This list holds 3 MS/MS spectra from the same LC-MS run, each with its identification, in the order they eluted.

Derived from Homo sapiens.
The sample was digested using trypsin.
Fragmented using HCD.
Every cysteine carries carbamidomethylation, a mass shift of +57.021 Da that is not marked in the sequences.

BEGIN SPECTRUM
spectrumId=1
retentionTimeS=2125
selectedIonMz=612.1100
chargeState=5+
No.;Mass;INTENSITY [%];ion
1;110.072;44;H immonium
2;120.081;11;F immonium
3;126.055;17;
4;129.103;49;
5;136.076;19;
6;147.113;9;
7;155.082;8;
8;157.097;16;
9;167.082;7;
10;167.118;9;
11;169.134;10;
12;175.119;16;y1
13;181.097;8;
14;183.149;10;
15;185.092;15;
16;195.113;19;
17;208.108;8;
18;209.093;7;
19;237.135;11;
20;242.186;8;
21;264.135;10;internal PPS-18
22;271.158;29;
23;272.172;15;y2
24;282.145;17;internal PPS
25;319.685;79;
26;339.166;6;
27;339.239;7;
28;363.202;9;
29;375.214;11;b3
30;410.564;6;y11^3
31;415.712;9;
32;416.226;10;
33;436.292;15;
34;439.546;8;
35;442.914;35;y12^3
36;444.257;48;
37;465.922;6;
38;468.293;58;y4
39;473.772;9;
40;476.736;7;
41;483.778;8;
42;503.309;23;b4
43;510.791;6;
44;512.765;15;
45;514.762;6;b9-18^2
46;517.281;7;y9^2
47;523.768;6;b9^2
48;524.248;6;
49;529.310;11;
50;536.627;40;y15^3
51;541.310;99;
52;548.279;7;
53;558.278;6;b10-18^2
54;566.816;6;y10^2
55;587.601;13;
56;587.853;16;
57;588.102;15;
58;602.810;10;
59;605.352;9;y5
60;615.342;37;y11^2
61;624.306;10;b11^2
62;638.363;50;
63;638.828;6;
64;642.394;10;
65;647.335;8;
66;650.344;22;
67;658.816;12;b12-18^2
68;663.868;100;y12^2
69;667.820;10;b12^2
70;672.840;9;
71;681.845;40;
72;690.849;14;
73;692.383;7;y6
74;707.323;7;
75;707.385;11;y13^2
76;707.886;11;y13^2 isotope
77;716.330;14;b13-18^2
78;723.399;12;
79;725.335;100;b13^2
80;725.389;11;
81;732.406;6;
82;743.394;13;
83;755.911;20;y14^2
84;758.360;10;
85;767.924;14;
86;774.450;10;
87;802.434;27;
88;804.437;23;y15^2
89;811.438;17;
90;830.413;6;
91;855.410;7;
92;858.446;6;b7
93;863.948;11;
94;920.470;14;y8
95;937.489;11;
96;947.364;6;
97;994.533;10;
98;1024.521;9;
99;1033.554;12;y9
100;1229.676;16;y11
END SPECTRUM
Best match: RAFKPEETSSNSDPPSPPVLNNSHPVPR
How sure: almost certain, 99%
Mods: none
Formula: C132H206N40O44
Error: +0.8 ppm
Share of listed intensity explained: 42%
From protein: Zinc finger C3H1 domain-containing protein (ZFC3H1, O60293)

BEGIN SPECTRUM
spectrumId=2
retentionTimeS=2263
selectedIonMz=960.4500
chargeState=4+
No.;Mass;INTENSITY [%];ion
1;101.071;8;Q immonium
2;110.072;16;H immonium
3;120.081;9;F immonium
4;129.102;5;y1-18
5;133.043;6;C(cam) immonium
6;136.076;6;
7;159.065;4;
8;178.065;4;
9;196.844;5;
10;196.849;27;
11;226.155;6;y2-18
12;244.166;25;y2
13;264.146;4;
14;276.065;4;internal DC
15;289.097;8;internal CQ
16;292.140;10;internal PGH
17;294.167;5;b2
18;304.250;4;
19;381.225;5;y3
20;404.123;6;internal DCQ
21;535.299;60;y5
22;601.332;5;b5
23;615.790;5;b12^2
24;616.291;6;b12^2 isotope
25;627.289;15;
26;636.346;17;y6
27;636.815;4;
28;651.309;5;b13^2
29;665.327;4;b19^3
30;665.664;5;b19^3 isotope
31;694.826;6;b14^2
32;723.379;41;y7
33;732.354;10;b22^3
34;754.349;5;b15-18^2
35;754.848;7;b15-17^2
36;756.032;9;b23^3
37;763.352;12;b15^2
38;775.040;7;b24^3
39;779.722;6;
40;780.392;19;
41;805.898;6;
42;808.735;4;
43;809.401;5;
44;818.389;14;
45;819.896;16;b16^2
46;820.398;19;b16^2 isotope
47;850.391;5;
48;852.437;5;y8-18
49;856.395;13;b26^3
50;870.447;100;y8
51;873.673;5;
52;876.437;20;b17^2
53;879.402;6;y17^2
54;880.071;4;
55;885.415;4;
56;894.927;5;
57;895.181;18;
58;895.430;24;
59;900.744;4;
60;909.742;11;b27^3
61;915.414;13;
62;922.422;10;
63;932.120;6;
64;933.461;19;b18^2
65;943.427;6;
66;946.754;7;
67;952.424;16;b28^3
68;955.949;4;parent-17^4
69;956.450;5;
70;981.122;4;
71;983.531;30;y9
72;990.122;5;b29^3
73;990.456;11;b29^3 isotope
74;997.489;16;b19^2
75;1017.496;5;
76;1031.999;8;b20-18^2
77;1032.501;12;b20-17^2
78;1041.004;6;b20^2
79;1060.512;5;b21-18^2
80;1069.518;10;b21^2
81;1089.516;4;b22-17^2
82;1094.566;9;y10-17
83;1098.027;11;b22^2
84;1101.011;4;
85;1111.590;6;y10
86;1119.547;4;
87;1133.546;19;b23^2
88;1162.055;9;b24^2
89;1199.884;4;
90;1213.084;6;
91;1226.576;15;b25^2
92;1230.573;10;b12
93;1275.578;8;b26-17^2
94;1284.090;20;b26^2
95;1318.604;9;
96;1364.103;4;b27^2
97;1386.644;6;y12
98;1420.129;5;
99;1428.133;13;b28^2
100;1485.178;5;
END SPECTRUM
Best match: HRLGHAGGNQSDASHLLNQSGGAGEDCQIFSTPGHPK as its M+1 isotope
How sure: highly likely, 90%
Mods: only the fixed ones
Formula: C159H245N55O55S
Share of listed intensity explained: 73%
From protein: RNA-binding protein 27 (RBM27, Q9P2N5)

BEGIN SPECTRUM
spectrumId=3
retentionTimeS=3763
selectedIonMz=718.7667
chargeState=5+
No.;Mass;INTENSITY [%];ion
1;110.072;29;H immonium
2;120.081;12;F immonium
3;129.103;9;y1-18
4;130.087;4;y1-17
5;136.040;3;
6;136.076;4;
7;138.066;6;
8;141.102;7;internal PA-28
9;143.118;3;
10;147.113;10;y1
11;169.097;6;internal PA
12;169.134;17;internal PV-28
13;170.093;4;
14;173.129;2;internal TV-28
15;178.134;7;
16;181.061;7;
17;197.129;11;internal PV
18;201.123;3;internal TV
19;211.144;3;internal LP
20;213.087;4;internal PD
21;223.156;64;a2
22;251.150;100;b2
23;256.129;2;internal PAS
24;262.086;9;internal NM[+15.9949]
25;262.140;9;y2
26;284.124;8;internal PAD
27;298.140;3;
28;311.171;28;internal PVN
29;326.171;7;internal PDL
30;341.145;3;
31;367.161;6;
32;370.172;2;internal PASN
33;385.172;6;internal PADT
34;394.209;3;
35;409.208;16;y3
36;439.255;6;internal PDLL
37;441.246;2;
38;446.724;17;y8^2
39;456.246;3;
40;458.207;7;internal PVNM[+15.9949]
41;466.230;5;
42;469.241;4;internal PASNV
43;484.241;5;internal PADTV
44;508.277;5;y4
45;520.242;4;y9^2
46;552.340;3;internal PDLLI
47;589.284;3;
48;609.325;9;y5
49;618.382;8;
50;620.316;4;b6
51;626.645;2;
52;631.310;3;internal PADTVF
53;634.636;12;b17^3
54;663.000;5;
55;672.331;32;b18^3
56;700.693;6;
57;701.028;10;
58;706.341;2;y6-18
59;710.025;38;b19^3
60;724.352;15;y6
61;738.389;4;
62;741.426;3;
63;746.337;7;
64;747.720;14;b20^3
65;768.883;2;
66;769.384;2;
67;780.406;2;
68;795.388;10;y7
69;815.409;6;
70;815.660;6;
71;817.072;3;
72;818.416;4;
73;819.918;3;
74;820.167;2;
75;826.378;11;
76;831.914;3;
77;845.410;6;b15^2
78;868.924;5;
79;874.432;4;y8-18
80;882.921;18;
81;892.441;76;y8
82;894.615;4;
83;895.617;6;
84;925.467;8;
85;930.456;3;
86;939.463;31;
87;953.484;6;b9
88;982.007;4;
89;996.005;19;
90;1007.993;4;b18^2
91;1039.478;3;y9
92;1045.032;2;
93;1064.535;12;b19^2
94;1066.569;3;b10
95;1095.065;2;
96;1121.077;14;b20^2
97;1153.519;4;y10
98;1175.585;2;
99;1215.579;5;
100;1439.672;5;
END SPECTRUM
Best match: HLPASNVSFLHFDSHPDLLIPVNM[+15.9949]PADTVFDK
How sure: almost certain, 99%
Mods: oxidation on M24
Formula: C164H245N41O48S
Error: +7.2 ppm
Share of listed intensity explained: 72%
From protein: UPF0489 protein C5orf22 (C5orf22, Q49AR2)